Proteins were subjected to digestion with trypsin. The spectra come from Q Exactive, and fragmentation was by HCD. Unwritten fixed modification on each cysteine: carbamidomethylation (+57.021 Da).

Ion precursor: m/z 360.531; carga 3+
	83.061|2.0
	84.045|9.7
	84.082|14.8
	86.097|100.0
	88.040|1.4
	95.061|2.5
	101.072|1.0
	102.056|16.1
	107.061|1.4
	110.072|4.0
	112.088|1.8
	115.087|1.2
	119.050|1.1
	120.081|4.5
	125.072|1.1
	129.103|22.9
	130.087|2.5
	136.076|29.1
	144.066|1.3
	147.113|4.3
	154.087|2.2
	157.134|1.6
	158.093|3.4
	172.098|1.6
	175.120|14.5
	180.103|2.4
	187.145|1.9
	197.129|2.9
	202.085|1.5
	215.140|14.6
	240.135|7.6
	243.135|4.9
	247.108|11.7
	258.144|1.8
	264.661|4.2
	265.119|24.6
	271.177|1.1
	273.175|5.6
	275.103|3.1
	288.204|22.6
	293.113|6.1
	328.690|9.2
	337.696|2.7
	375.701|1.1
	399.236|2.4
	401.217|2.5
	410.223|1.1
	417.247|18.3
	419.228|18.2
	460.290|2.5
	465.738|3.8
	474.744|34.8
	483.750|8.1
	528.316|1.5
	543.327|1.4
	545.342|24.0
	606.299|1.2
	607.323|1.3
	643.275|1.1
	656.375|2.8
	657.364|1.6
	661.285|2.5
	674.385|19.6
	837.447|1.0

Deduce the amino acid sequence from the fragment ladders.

With m/z 360.531 and charge 3+, the precursor has a neutral mass of 1078.571 Da.

The y series goes from the C-terminus, and its starting value is water plus a proton (19.018):
y1 175.120: +156.102 = R
y2 288.204: +113.084 = L/I
y3 417.247: +129.043 = E
y4 545.342: +128.095 = K
y5 674.385: +129.043 = E
y6 837.447: +163.062 = Y
Final y -> MH+: 242.13 = a gap (could be E + L/I, or K + N, in either order)

What the steps support is <gap 242.13>YEKELR; they leave the rest open. Mass does not tell L from I, so L stands for either.

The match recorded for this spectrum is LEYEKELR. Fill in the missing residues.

242.13: LE, 242.127 by calculation
The peptide's calculated mass is 1078.566 Da.

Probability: 0.99
Fragment annotation: {"84.045": "immonium E-H2O", "84.082": "immonium K-NH3", "86.097": "immonium L/I", "102.056": "immonium E", "112.088": "immonium R-NH3", "136.076": "immonium Y", "158.093": "y1-NH3", "175.120": "y1", "215.140": "a2", "240.135": "int EK-H2O", "243.135": "b2", "258.144": "int EK", "264.661": "y4-NH3++", "265.119": "int EY-CO", "271.177": "y2-NH3", "273.175": "y4++", "275.103": "int EY-H2O", "288.204": "y2", "293.113": "int EY", "328.690": "y5-H2O++", "337.696": "y5++", "399.236": "y3-H2O", "410.223": "y6-H2O++", "417.247": "y3", "419.228": "y6++", "474.744": "y7-H2O++", "483.750": "y7++", "528.316": "y4-NH3", "545.342": "y4", "656.375": "y5-H2O", "657.364": "y5-NH3", "674.385": "y5", "837.447": "y6"}